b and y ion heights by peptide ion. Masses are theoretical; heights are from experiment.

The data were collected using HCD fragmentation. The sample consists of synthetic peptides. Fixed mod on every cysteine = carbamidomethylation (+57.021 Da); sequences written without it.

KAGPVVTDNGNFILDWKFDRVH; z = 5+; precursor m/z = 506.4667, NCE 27
156.077   45 [y1]
200.139   2 [b2]
255.145   2 [y2]
257.161   3 [b3]
276.679   2 [b6^2]
327.203   5 [b7^2]
329.843   1 [y7^3]
354.214   12 [b4]
401.222   5 [y6^2]
405.880   7 [y9^3]
411.246   4 [y3]
441.738   1 [b9^2]
443.575   2 [y10^3]
453.282   100 [b5]
470.248   1 [b10^2]
492.598   2 [y11^3]
494.262   37 [y7^2]
526.273   4 [y4]
527.270   6 [b11^2]
551.775   28 [y8^2]
552.350   30 [b6]
587.634   2 [y14^3]
600.804   6 [b12^2]
608.317   99 [y9^2]
625.976   4 [y15^3]
659.659   39 [y16^3]
664.859   32 [y10^2]
673.342   17 [y5]
738.393   19 [y11^2]
795.415   6 [y12^2]
801.437   4 [y6]
823.926   19 [y13^2]
880.947   7 [y14^2]
882.468   3 [b9]
938.460   9 [y15^2]
987.516   3 [y7]
1053.532   2 [b11]

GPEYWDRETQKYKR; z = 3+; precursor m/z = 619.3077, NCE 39
155.081   70 [b2]
175.119   96 [y1]
284.124   35 [b3]
303.214   12 [y2]
447.187   3 [b4]
466.277   22 [y3]
554.815   53 [y8^2]
594.372   17 [y4]
612.328   24 [y9^2]
705.368   76 [y10^2]
722.431   7 [y5]
786.900   100 [y11^2]
823.478   11 [y6]
851.421   76 [y12^2]
952.521   13 [y7]
1033.437   3 [b8]

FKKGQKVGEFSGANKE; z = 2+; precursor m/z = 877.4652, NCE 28
276.171   29 [b2]
390.198   18 [y3]
404.266   13 [b3]
441.204   2 [y8^2]
461.235   3 [y4]
461.287   6 [b4]
518.257   12 [y5]
589.346   11 [b5]
605.289   16 [y6]
675.836   3 [y13^2]
682.870   5 [b13^2]
717.441   16 [b6]
739.891   86 [b14^2]
752.357   15 [y7]
803.939   100 [b15^2]
816.509   26 [b7]
873.531   5 [b8]
881.400   3 [y8]
938.421   31 [y9]
1002.573   14 [b9]
1037.490   18 [y10]
1149.641   9 [b10]
1165.585   13 [y11]
1236.674   6 [b11]
1293.695   6 [b12]
1350.665   27 [y13]
1364.732   13 [b13]
1478.775   18 [b14]

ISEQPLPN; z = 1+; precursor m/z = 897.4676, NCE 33
201.123   6 [b2]
230.114   100 [y2]
330.166   4 [b3]
343.198   5 [y3]
440.250   15 [y4]
458.225   20 [b4]
555.277   19 [b5]
568.309   1 [y5]
668.361   9 [b6]

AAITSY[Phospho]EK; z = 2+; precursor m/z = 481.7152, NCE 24
143.081   17 [b2]
256.166   12 [b3]
276.155   1 [y2]
354.136   2 [y5^2]
357.213   7 [b4]
410.678   35 [y6^2]
446.197   2 [y7^2]
519.185   6 [y3]
606.217   36 [y4]
707.265   100 [y5]
820.349   30 [y6]
891.386   4 [y7]

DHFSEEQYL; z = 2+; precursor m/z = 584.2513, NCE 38
132.102   23 [y1]
253.093   100 [b2]
295.165   23 [y2]
400.162   77 [b3]
487.194   25 [b4]
616.236   35 [b5]
745.279   39 [b6]
873.337   18 [b7]

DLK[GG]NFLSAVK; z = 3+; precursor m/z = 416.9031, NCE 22
147.113   9 [y1]
202.629   2 [y4^2]
229.118   12 [b2]
236.132   4 [b3^2]
246.181   7 [y2]
259.171   3 [y5^2]
317.218   9 [y3]
332.705   3 [y6^2]
366.687   6 [b5^2]
404.250   100 [y4]
471.256   5 [b3]
510.795   25 [y8^2]
517.334   44 [y5]
585.299   6 [b4]
664.403   10 [y6]
732.367   27 [b5]
778.446   5 [y7]
845.452   3 [b6]

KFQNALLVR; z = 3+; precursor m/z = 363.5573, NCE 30
175.119   51 [y1]
194.139   2 [y3^2]
250.681   1 [y4^2]
259.640   2 [b4^2]
274.187   32 [y2]
276.171   7 [b2]
295.158   1 [b5^2]
387.271   100 [y3]
404.229   13 [b3]
500.355   38 [y4]
518.272   19 [b4]
571.393   6 [y5]
589.309   15 [b5]
702.393   2 [b6]

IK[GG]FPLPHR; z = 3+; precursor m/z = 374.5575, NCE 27
175.119   18 [y1]
205.119   15 [y3^2]
252.152   4 [b3^2]
300.679   3 [b4^2]
310.187   3 [y5^2]
312.178   11 [y2]
356.229   7 [b2]
357.221   3 [b5^2]
383.722   5 [y6^2]
409.231   100 [y3]
503.298   40 [b3]
504.791   2 [y7^2]
522.315   5 [y4]
600.350   6 [b4]
619.367   14 [y5]
713.434   2 [b5]
766.436   2 [y6]

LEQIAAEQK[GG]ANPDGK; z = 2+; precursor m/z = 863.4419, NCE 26
204.134   24 [y2]
243.134   14 [b2]
371.193   86 [b3]
416.214   79 [y4]
484.277   17 [b4]
530.257   29 [y5]
555.314   25 [b5]
601.294   24 [y6]
626.351   18 [b6]
742.379   47 [y13^2]
755.393   20 [b7]
806.900   27 [y14^2]
843.432   19 [y7]
971.490   33 [y8]
1100.533   47 [y9]
1125.590   18 [b9]
1171.570   98 [y10]
1196.627   16 [b10]
1242.607   100 [y11]
1310.670   38 [b11]
1355.691   23 [y12]

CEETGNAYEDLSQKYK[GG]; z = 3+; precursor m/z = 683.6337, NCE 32
261.156   43 [y1]
290.081   37 [b2]
419.123   32 [b3]
424.219   53 [y2]
520.171   14 [b4]
552.314   61 [y3]
577.192   12 [b5]
680.373   23 [y4]
691.235   42 [b6]
762.272   79 [b7]
767.405   100 [y5]
880.489   24 [y6]
925.336   8 [b8]
995.516   38 [y7]
1124.558   33 [y8]
1169.405   10 [b10]
1287.622   8 [y9]